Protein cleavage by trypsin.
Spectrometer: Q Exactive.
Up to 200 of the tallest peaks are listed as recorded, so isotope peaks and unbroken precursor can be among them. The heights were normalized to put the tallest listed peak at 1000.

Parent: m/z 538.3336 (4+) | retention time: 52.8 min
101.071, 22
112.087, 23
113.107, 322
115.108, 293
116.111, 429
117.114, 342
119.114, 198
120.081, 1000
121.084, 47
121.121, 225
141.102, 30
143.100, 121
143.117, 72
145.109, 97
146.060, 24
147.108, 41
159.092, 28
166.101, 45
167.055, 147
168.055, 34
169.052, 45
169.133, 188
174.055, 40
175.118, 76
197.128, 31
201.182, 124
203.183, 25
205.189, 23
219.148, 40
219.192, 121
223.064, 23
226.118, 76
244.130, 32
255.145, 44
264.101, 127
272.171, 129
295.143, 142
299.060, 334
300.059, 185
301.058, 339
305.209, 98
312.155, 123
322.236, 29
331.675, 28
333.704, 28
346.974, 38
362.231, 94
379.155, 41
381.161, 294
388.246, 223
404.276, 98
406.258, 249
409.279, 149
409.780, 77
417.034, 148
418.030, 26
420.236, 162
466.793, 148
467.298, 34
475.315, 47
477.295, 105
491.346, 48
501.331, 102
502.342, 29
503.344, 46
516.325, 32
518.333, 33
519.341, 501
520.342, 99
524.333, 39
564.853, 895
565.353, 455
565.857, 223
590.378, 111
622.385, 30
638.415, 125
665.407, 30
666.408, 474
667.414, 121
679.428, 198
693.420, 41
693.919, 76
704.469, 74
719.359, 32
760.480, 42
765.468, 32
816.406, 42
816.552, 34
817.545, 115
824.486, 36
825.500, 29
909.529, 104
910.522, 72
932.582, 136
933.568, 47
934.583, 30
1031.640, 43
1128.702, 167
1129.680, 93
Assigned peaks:
- 175.118: y1 +R
- 272.171: y2 +P
- 704.469: y3 +K[iTRAQ8plex]
- 817.545: y4 +I
- 409.279: y4^2+
- 932.582: y5 +D
- 466.793: y5^2+
- 1031.640: y6 +V
- 516.325: y6^2+
- 1128.702: y7 +P
- 564.853: y7^2+
- 693.420: y10^2+ +SGL
- 406.258: b1 +[iTRAQ8plex]-T
- 519.341: b2 +L
- 666.408: b3 +F
- 765.468: b4 +V
- 909.529: b6 +SG
- 255.145: y2-NH3
- 501.331: b2-H2O
- 491.346: a2
- 638.415: a3
- 169.133: int PV-CO
- 197.128: int PV
- 226.118: int VSG-H2O
- 244.130: int VSG
- 312.155: int PVD
- 760.480: int VDIK[iTRAQ8plex]
- 112.087: immonium R-NH3
- 305.209: whole tag
- 113.107: reporter
- 115.108: reporter
- 116.111: reporter
- 117.114: reporter
- 119.114: reporter
- 121.121: reporter
- 409.780: y4^2+ iso1
- 467.298: y5^2+ iso1
- 520.342: b2 iso1
- 565.353: y7^2+ iso1
- 565.857: y7^2+ iso2
- 667.414: b3 iso1
Proposed sequence: [iTRAQ8plex]-TLFVSGLPVDIK[iTRAQ8plex]PR
Probability: 99%
PTMs: an iTRAQ 8-plex tag on the N-terminus and an iTRAQ 8-plex tag on K12
Calculated monoisotopic mass: 2149.3084 Da
Precursor error: -1.5 ppm
Bond coverage: 12 of 13
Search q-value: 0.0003
Neutral mass: 2149.305 Da